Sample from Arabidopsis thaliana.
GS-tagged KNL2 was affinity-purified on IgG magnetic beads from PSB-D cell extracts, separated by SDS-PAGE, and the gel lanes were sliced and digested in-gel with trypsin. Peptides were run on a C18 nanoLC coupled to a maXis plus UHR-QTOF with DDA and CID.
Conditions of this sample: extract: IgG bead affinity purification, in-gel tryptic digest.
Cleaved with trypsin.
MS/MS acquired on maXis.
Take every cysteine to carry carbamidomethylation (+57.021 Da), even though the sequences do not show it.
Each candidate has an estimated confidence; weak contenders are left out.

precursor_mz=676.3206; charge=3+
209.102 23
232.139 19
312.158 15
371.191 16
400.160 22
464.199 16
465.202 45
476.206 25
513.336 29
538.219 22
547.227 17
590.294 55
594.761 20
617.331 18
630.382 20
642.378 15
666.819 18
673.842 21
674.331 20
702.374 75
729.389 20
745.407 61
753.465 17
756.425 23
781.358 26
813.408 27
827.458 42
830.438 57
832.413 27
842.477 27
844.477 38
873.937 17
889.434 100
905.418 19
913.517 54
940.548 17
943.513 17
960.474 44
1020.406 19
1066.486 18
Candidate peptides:
1. AVSDSQDTTDYVDLEQLK (confidence 60%)
Precursor neutral mass: 2025.940 Da
Matched peaks: 630.382 (y5), 745.407 (y6), 827.458 (y7-NH3), 844.477 (y7), 1020.406 (b10)